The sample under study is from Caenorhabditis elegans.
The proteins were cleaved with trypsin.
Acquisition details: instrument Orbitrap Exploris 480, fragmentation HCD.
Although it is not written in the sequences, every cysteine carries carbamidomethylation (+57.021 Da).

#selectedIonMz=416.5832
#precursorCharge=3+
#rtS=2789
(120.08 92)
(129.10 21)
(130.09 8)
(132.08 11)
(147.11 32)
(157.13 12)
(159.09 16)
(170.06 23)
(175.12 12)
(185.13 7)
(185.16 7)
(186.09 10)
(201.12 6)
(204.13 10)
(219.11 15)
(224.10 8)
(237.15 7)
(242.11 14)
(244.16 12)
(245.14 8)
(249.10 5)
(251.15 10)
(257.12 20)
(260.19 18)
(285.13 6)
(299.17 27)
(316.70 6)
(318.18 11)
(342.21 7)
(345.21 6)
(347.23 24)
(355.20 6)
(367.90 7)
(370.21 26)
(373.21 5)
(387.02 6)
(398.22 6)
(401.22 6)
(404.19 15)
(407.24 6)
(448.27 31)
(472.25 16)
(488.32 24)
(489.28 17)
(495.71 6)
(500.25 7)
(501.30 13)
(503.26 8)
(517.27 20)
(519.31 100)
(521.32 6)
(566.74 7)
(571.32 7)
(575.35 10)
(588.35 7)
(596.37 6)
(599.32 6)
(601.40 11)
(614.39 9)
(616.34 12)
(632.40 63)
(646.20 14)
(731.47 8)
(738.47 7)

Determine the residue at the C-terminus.
Lysine, written K.

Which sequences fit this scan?
IGQAFVIATSLK
Posterior probability: 0.99

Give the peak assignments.
120.08 -> Imm-F; 129.10 -> y1-H2O; 130.09 -> y1-NH3; 147.11 -> y1; 157.13 -> int. IA-CO; 185.13 -> int. IA; 186.09 -> int. GQ; 201.12 -> int. SL; 219.11 -> int. AF; 257.12 -> int. GQA; 260.19 -> y2; 299.17 -> b3; 316.70 -> y6²⁺; 318.18 -> int. AFV; 342.21 -> a4; 347.23 -> y3; 370.21 -> b4; 373.21 -> int. IATS; 404.19 -> int. GQAF; 448.27 -> y4; 489.28 -> a5; 500.25 -> b5-NH3; 501.30 -> y5-H2O; 517.27 -> b5; 519.31 -> y5; 588.35 -> a6; 599.32 -> b6-NH3; 614.39 -> y6-H2O; 616.34 -> b6; 632.40 -> y6

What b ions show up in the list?
b3, b4, b5 and b6.

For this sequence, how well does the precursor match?
That is an error of -0.6 ppm, since the calculated m/z is 416.5835.

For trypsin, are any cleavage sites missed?
None present.